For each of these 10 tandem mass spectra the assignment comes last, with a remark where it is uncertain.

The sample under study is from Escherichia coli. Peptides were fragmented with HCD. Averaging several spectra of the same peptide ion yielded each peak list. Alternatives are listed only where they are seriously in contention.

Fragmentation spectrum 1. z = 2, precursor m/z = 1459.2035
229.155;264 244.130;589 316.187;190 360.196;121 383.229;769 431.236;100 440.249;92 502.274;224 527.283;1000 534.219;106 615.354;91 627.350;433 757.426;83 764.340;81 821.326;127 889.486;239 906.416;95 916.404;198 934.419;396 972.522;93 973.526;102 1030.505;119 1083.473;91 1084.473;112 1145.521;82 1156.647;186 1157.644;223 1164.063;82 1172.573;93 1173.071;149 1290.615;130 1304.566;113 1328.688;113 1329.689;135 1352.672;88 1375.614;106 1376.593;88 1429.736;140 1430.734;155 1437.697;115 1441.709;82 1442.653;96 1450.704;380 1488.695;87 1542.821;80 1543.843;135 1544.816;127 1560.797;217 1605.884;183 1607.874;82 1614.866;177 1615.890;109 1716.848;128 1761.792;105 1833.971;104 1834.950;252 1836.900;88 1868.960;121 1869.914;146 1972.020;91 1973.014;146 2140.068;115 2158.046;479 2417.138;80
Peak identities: 1450.704 (parent-17^2), 502.274 (y5), 1157.644 (y12 13C), 1156.647 (y12), 1430.734 (y15 13C), 1173.071 (y23^2 13C), 1429.736 (y15), 1543.843 (y16 13C), 1329.689 (y14 13C), 360.196 (y3), 1328.688 (y14), 1304.566 (b11), 1084.473 (b9), 1375.614 (b12), 1761.792 (b16), 1833.971 (y19), 973.526 (y10 13C), 431.236 (y4), 1172.573 (y23^2), 972.522 (y10), 615.354 (y6), 1488.695 (b13), 757.426 (y8), 1164.063 (y23-17^2), 1542.821 (y16)
Top hit: TLLMDEQ[+0.9840]DHGYALTGDALSQAAIAAANR [likely, 75%]; else TLLMDEQDHGYALTGDALSQ[+0.9840]AAIAAANR [long shot, 10%]

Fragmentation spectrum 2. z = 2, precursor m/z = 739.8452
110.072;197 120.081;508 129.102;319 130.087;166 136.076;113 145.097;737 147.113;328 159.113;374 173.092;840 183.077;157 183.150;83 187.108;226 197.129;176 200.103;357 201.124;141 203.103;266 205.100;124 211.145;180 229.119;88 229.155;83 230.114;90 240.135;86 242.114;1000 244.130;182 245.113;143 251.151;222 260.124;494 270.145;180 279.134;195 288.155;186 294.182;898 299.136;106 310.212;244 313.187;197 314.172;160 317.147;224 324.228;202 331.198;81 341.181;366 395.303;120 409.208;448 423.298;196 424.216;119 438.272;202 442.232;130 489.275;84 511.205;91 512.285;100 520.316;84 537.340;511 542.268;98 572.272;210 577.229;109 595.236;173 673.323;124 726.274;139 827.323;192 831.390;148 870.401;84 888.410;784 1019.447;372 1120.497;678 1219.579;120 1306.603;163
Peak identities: 242.114 (b3-18), 294.182 (y2), 173.092 (b2), 888.410 (y8), 145.097 (a2), 1120.497 (y10), 120.081 (imm(F)), 260.124 (b3), 409.208 (y3), 159.113 (int SV-28), 1019.447 (y9), 341.181 (b4-18), 147.113 (y1), 129.102 (y1-18), 203.103 (int TT), 187.108 (int SV), 317.147 (int GGTT), 572.272 (y4), 288.155 (int SVT), 270.145 (int SVT-18), 130.087 (y1-17), 1306.603 (y12), 831.390 (y7), 201.124 (int VT), 442.232 (b5-18), 673.323 (y5), 1219.579 (y11), 136.076 (imm(Y)), 870.401 (y8-18)
Top hit: TASVTMGGTTYN[+0.9840]FK [near certain, 99%]
Share of listed intensity explained: 66% | Bonds covered: 11 of 13

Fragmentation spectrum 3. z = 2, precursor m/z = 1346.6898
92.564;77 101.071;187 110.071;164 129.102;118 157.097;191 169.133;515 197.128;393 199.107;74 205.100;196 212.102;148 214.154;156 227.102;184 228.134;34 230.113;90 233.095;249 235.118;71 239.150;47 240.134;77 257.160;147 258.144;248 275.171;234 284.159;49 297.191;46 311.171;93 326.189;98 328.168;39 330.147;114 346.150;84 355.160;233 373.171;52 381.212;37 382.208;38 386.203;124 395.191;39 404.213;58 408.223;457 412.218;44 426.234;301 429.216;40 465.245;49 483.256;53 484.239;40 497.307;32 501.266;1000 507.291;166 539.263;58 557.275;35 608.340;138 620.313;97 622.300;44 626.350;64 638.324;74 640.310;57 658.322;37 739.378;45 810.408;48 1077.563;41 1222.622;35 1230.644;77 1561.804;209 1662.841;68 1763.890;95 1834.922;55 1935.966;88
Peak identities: 501.266 (y4), 169.133 (int PV-28), 197.128 (int PV), 426.234 (int PVQT), 233.095 (b2), 258.144 (y2-17), 275.171 (y2), 355.160 (int PEQ), 1561.804 (y15), 205.100 (a2), 101.071 (imm(Q)), 227.102 (int PE), 110.071 (imm(H)), 212.102 (int QT-18), 257.160 (y2-18), 386.203 (y3-18), 129.102 (y1-18), 330.147 (b3), 620.313 (y5-18), 1763.890 (y17), 230.113 (int QT), 1230.644 (y24^2), 199.107 (int TP), 638.324 (y5), 235.118 (int HP), 1662.841 (y16), 626.350 (int PVQTVT), 404.213 (y3), 539.263 (b5-18), 640.310 (b6-18), 1834.922 (y18), 483.256 (y4-18), 810.408 (y7), 739.378 (b7-18), 1077.563 (y10), 429.216 (b4), 484.239 (y4-17), 328.168 (int MPV), 658.322 (b6), 557.275 (b5), 228.134 (int VQ)
Top hit: TMPVQTVTATTPSGSRPAVTAHPEQK [near certain, 99%]
Share of listed intensity explained: 74% | Bonds covered: 15 of 25

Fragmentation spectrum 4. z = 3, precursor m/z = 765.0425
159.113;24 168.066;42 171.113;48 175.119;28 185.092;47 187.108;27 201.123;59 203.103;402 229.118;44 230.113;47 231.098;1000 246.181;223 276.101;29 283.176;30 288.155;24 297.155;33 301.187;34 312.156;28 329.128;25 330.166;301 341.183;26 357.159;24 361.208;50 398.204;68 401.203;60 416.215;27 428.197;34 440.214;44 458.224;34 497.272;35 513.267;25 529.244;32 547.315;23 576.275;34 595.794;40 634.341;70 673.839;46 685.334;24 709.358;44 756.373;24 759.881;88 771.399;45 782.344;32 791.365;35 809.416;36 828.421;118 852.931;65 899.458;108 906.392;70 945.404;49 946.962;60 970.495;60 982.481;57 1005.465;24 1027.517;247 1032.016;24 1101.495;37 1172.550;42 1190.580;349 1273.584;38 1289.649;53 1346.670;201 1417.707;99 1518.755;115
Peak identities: 231.098 (b2), 203.103 (a2), 1190.580 (y12), 330.166 (b3), 1027.517 (y11), 246.181 (y2), 1346.670 (y14), 828.421 (y8), 1518.755 (y16), 899.458 (y9), 1417.707 (y15), 759.881 (y16^2), 634.341 (y6), 852.931 (y18^2), 970.495 (y10), 946.962 (y20^2), 401.203 (b4), 201.123 (int VT), 982.481 (y21^2), 1289.649 (y13), 361.208 (y3), 171.113 (int VA), 230.113 (int TAG), 673.839 (y14^2), 771.399 (y7), 709.358 (y15^2), 440.214 (b5-18), 229.118 (int EV), 595.794 (y12^2), 809.416 (y17^2), 458.224 (b5), 276.101 (int GMS), 312.156 (b3-18), 187.108 (int SV), 288.155 (int SVT), 159.113 (int SV-28), 1032.016 (y22^2)
Top hit: TEVAGMSVTAGVYGAAGHSSVDVK [near certain, 99%]
Share of listed intensity explained: 82% | Bonds covered: 19 of 23

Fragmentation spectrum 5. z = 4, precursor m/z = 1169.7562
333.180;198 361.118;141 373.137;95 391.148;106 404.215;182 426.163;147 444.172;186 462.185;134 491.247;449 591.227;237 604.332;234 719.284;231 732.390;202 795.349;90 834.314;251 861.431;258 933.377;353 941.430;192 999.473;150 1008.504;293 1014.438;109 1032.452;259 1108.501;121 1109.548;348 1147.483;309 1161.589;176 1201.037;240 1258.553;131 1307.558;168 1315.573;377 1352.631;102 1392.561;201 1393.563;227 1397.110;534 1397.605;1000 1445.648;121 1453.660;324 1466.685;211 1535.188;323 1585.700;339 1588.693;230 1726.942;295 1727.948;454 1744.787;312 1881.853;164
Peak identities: 1397.605 (y23^2 13C), 1397.110 (y23^2), 491.247 (y5), 1315.573 (y22^2), 933.377 (b10), 1109.548 (y10), 1585.700 (y26^2), 1453.660 (y24^2), 1535.188 (y25^2), 1744.787 (y15), 1147.483 (b12), 1008.504 (y9), 1032.452 (b11), 861.431 (y8), 834.314 (b9), 1201.037 (y20^2), 591.227 (b6), 604.332 (y6), 719.284 (b8), 1393.563 (b14), 1466.685 (y13), 732.390 (y7), 333.180 (y3), 941.430 (y16^2), 444.172 (b5-18), 404.215 (y4), 1881.853 (y16), 462.185 (b5), 1258.553 (y21^2), 1014.438 (b11-18), 391.148 (b4), 1352.631 (y12), 373.137 (b4-18)
Top hit: STDSAEGADVVDMN[+0.9840]LTYLYNDGEFWHFMNNETFEQLSADAK [very likely, 95%]
Share of listed intensity explained: 80% | Bonds covered: 28 of 40

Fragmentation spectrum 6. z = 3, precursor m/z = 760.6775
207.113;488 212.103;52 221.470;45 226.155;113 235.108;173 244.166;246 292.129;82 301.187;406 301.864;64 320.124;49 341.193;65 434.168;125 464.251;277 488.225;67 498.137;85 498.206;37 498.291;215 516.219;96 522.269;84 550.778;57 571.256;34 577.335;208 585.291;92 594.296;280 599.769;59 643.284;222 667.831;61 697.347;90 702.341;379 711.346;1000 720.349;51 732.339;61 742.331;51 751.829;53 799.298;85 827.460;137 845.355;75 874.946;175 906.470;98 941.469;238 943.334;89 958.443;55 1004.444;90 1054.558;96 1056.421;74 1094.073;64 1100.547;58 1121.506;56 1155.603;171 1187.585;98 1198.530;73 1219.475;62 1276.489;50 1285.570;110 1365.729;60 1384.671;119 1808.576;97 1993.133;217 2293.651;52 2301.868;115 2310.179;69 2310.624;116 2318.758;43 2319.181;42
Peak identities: 941.469 (y9), 874.946 (y17^2), 1155.603 (y11), 434.168 (b4-98), 1054.558 (y10), 341.193 (y3), 1365.729 (y13), 320.124 (b3-98)
Top hit: S[+79.9663]SYNPDGNPLTIGEDVTVGHK [likely, 65%]; else SS[+79.9663]YNPDGNPLTIGEDVTVGHK [long shot, 25%]

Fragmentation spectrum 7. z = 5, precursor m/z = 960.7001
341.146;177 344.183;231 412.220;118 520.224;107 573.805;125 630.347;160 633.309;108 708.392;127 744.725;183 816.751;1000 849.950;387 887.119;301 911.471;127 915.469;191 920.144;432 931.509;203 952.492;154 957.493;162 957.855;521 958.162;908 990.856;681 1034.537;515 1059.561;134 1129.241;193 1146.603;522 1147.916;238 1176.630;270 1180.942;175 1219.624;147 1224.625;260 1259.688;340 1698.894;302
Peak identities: 816.751 (b20^3), 990.856 (b25^3), 1146.603 (y10), 1034.537 (b26^3), 920.144 (b23^3), 849.950 (y16^2), 1259.688 (y11), 1698.894 (y16), 887.119 (b22^3), 1176.630 (y22^2), 1224.625 (b20^2), 1147.916 (b30^3), 931.509 (y8), 915.469 (y17^2), 744.725 (b18^3), 341.146 (int PADG), 1180.942 (b31^3), 630.347 (y11^2), 1059.561 (y9), 708.392 (y13^2), 573.805 (y10^2), 633.309 (y5), 520.224 (y4)
Top hit: TFNEFFVRPLRDEVRPIDTDPNVLVMPADGVISQLGKIEEDK [very likely, 90%]
Share of listed intensity explained: 73% | Bonds covered: 14 of 41

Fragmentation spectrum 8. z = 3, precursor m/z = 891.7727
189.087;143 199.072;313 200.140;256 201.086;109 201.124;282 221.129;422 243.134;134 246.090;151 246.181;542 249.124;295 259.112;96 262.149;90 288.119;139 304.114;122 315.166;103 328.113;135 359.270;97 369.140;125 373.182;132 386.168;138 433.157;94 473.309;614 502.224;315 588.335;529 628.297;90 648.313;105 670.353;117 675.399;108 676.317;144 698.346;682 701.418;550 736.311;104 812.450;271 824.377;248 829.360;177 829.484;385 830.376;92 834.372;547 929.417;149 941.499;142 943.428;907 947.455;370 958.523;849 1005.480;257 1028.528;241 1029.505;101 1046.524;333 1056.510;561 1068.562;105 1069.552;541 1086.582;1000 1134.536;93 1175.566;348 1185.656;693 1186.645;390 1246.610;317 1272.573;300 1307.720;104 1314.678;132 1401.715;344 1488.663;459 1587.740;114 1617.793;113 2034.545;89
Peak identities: 1086.582 (y9), 943.428 (b8), 958.523 (y8), 1185.656 (y10), 698.346 (b6), 473.309 (y4), 1056.510 (b9), 701.418 (y6), 246.181 (y2), 1069.552 (y9-17), 588.335 (y5), 1488.663 (b13), 1186.645 (y10 13C), 829.484 (y7), 1401.715 (y12), 502.224 (b4), 199.072 (b2-18), 1272.573 (b11), 201.124 (int LS), 812.450 (y7-17), 1028.528 (a9), 246.090 (int MN), 189.087 (a2), 941.499 (y8-17), 386.168 (int QEQ), 1314.678 (y11), 373.182 (b3), 304.114 (int SES), 670.353 (a6), 1587.740 (b14), 1617.793 (y14), 1068.562 (y9-18), 736.311 (b13-17^2), 315.166 (int NLS), 1029.505 (y18-17^2), 359.270 (y3), 433.157 (int SESE), 628.297 (b11-17^2)
Top hit: TN[+0.9840]REPVMNLSESEVQEQLDNLVK [near certain, 99%]
Share of listed intensity explained: 71% | Bonds covered: 16 of 22

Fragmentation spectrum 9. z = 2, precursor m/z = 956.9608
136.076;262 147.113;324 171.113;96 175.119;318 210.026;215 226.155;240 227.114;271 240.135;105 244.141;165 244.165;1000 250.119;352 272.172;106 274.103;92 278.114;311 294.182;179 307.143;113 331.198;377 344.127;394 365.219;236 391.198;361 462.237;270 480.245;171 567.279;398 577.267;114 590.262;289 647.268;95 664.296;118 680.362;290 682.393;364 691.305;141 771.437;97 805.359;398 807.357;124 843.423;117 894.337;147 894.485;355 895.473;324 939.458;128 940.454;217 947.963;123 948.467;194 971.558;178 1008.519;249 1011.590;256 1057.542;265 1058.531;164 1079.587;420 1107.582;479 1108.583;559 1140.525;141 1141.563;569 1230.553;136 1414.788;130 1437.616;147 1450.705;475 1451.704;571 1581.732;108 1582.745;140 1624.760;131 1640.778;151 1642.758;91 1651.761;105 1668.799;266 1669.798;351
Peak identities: 244.165 (y2), 1451.704 (b13), 1108.583 (b10), 805.359 (y7), 344.127 (int PMD), 331.198 (y3), 682.393 (b6), 894.485 (b8), 1669.798 (b15), 147.113 (y1), 895.473 (b8 13C), 227.114 (b2-17), 462.237 (y4), 226.155 (y2-18), 948.467 (parent-17^2), 244.141 (b2), 1582.745 (b14), 947.963 (parent-18^2), 577.267 (y5), 1651.761 (b15-18)
Top hit: SRPIVEPDN[+0.9840]VPMDMSPK [near certain, 99%]
Share of listed intensity explained: 41% | Bonds covered: 9 of 16

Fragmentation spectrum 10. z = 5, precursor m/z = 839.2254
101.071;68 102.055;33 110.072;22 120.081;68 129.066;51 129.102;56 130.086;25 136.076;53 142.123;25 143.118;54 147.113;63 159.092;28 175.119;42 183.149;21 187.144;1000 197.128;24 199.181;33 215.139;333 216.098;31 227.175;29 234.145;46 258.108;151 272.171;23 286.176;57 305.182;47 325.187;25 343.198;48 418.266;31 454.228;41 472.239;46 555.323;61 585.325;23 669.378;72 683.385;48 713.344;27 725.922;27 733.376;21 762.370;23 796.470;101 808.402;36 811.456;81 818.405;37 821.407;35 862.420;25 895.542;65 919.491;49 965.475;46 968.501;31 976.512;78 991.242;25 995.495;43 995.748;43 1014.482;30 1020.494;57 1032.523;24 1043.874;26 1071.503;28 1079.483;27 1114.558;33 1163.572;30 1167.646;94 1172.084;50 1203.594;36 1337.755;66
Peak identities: 187.144 (a2), 215.139 (b2), 258.108 (int AGE), 796.470 (y7), 1167.646 (y11), 811.456 (y16^2), 976.512 (y19^2), 669.378 (y13^2), 120.081 (imm(F)), 101.071 (imm(Q)), 1337.755 (y13), 895.542 (y8), 147.113 (y1), 555.323 (y5), 286.176 (b3), 129.102 (y1-18), 129.066 (int AG), 1172.084 (y22^2), 919.491 (y18^2), 343.198 (b4), 683.385 (y6), 305.182 (y3), 234.145 (y2), 472.239 (b5), 454.228 (b5-18), 102.055 (imm(E)), 1114.558 (y21^2), 418.266 (y4), 1163.572 (y22-17^2), 725.922 (y14^2), 325.187 (b4-18), 130.086 (y1-17), 1032.523 (y20-17^2), 197.128 (b2-18), 585.325 (b6), 110.072 (imm(H))
Top hit: TIAGEIGSSTM[+15.9949]PHKVNPIDFENSEGNLGLSNAVLQHLASK [near certain, 99%]
Share of listed intensity explained: 77% | Bonds covered: 21 of 39